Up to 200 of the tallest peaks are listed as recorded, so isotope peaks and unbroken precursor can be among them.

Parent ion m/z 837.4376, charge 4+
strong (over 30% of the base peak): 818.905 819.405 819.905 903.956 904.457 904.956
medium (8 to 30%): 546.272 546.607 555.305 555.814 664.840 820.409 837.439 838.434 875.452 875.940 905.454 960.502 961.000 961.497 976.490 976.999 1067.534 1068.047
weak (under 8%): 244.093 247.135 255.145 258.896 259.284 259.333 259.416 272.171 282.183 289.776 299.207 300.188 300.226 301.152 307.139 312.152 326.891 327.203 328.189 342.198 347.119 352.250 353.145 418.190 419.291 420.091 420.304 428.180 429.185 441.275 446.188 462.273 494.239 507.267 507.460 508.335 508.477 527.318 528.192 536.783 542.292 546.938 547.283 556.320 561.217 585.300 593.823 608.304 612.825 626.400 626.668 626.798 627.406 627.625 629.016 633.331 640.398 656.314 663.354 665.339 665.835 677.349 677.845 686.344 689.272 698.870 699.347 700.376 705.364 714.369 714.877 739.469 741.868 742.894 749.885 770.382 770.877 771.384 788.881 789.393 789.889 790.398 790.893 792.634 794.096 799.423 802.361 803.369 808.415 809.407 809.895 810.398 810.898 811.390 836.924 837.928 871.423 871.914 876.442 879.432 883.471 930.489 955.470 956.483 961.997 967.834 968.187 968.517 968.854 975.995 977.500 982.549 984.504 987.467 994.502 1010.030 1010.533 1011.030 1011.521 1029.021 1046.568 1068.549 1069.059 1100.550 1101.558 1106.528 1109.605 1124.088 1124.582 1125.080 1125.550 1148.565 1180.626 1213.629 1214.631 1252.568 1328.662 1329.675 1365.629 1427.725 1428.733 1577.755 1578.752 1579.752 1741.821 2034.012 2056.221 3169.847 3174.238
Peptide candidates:
1. GSSDVDQLGKILDVIGLPGEEDWPRDVALPR (99%)
PTMs: none
Formula: C147H236N40O49
Theoretical neutral mass: 3345.7205 Da
Error: +0.2 ppm
Backbone bonds with an ion: 20 of 30
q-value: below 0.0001
Organism: Homo sapiens
Neutral mass: 3345.721 Da
Stretches of unproven order: G1-D4, G9-K10, P24-L29, P30-R31
Explained peaks: 272.17 (y2), 462.27 (y8++), 1109.61 (y9), 555.31 (y9++), 612.83 (y10++), 677.35 (y11++), 741.87 (y12++), 770.38 (y13++), 818.91 (y14++), 546.27 (y14+++), 875.45 (y15++), 903.96 (y16++), 960.50 (y17++), 1010.03 (y18++), 1067.53 (y19++), 1124.09 (y20++), 1180.63 (y21++), 967.83 (y26+++), 347.12 (b4), 446.19 (b5), 561.22 (b6), 689.27 (b7), 802.36 (b8), 987.47 (b10), 494.24 (b10++), 1100.55 (b11), 1213.63 (b12), 1328.66 (b13), 664.84 (b13++), 1427.73 (b14), 714.37 (b14++), 799.42 (b16++), 255.15 (y2-NH3), 809.90 (y14-H2O++), 810.40 (y14-NH3++), 428.18 (b5-H2O), 656.31 (b13-NH3++), 705.36 (b14-H2O++), 418.19 (a5), 837.44 (precursor++++), 244.09 (internal DQ), 299.21 (internal LGK), 342.20 (internal ILD), 528.19 (internal PGEED), 546.61 (y14+++ isotope), 546.94 (y14+++ 2nd isotope), 665.34 (b13++ isotope), 665.84 (b13++ 2nd isotope), 677.85 (y11++ isotope), 714.88 (b14++ isotope), 803.37 (b8 isotope), 810.90 (y14-NH3++ isotope), 819.41 (y14++ isotope), 819.91 (y14++ 2nd isotope), 820.41 (y14++ 3rd isotope), 904.46 (y16++ isotope), 904.96 (y16++ 2nd isotope), 905.45 (y16++ 3rd isotope), 961.00 (y17++ isotope), 961.50 (y17++ 2nd isotope), 962.00 (y17++ 3rd isotope), 1010.53 (y18++ isotope), 1011.03 (y18++ 2nd isotope), 1101.56 (b11 isotope), 1124.58 (y20++ isotope), 1125.08 (y20++ 2nd isotope), 1214.63 (b12 isotope), 1329.68 (b13 isotope), 1428.73 (b14 isotope)

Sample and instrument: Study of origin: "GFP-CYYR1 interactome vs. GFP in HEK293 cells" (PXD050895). The sample is from Homo sapiens. Conditions of this sample: strain: HEK293; material: cell lysate; extract: GFP-Trap affinity pull-down. Proteolysis was carried out with trypsin. Spectra were recorded on Q Exactive HF-X using HCD fragmentation.